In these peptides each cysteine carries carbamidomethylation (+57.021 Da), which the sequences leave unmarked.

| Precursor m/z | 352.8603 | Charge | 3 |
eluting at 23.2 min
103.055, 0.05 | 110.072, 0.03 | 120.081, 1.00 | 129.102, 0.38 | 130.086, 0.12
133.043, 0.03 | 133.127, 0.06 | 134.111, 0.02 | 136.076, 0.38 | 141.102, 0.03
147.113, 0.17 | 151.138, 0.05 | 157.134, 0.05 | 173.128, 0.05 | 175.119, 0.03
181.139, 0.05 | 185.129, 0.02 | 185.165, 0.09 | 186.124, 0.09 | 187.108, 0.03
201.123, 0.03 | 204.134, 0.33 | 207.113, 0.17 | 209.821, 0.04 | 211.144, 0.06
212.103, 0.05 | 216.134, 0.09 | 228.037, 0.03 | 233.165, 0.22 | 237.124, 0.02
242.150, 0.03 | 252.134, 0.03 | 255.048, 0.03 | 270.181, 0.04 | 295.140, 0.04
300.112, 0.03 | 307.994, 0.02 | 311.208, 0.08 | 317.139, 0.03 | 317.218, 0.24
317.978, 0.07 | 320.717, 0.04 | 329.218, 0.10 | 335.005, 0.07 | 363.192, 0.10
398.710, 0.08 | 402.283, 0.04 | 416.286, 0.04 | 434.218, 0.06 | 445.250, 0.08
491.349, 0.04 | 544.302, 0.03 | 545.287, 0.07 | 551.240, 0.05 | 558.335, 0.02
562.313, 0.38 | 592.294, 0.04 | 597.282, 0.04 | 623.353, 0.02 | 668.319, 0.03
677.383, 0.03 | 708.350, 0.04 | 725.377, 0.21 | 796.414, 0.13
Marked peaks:
147.113 y1
402.283 y3
562.313 y4
725.377 y5
363.192 y5^2
796.414 y6
398.710 y6^2
129.102 y1-H2O
130.086 y1-NH3
544.302 y4-H2O
545.287 y4-NH3
708.350 y5-NH3
233.165 a2
157.134 int(IA-CO)
185.129 int(IA)
317.139 int(CR)
551.240 int(AYCR)
120.081 immonium F
133.043 immonium C(cam)
136.076 immonium Y
Possible peptides: {"FIAYCRVK": "secure"}
Chemical formula: C49H77N13O11S | Calculated mass: 1055.5586 Da | Explained intensity: 58% | Source protein: DNA replication licensing factor MCM5 (MCM5, P33992) | Organism: Homo sapiens | Residues whose order the peaks leave open: F1-I2, R6-V7

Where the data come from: In terms of species, the sample is from Homo sapiens. Conditions of this sample: material: T lymphocyte nuclei; silac mix: resting vs IL-2 stimulated 5 min. Digestion: trypsin. The technique used to fragment the peptides was HCD.